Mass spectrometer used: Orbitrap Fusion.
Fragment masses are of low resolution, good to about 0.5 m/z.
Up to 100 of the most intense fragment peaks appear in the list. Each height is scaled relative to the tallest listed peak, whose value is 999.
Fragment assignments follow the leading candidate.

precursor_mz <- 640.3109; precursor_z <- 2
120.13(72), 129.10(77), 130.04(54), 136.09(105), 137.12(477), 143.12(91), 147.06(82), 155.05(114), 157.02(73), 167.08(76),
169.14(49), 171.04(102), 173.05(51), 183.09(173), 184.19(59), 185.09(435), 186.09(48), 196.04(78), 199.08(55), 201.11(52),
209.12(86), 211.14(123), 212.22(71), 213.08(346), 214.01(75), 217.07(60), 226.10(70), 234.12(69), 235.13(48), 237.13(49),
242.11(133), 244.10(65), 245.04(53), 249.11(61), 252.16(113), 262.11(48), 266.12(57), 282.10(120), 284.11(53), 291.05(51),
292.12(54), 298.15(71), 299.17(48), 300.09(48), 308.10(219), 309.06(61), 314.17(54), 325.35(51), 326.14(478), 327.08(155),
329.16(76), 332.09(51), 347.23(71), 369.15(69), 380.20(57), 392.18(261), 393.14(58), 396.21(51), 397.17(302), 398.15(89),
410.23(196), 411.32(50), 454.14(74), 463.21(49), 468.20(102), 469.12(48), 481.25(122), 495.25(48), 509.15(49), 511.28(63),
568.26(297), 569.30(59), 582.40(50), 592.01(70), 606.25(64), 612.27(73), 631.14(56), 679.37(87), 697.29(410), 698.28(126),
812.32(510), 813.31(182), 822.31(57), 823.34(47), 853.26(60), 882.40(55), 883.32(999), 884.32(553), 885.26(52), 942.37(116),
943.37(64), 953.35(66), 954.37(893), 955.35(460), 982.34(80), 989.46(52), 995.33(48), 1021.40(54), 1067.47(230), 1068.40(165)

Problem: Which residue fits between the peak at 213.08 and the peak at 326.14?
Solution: The gap amounts to 113.06; the matching residue is leucine or isoleucine (L/I) at residue mass 113.08.

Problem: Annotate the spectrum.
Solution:
- y1-H2O, 167.08
- y1 or a2, 185.09
- b2, 213.08
- a3, 298.15
- b3-H2O, 308.10
- b3, 326.14
- a4, 369.15
- y3-H2O, 392.18
- b4, 397.17
- b4 iso1, 398.15
- y3, 410.23
- y3 iso1, 411.32
- y4-H2O, 463.21
- b5, 468.20
- y4, 481.25
- y5, 568.26
- y5 iso1, 569.30
- y6-H2O, 679.37
- y6, 697.29
- y6 iso1, 698.28
- y7, 812.32
- y7 iso1, 813.31
- y8, 883.32
- y8 iso1, 884.32
- y9, 954.37
- y9 iso1, 955.35
- y10, 1067.47
- y10 iso1, 1068.40

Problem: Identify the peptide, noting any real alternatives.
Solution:
#1 DPLAADESAPQR(+10)	high, 99%

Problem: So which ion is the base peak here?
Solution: For m/z 883.32, the assignment is y8: the last 8 residues (ADESAPQR), charge 1+.

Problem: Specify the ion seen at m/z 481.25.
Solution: Peak at m/z 481.25, assigned y4: the last 4 residues (APQR), charge 1+.

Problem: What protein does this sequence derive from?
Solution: Protein LTV1 homolog (LTV1, Q96GA3), residues 27 to 38.

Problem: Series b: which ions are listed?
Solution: b2, b3, b4 and b5.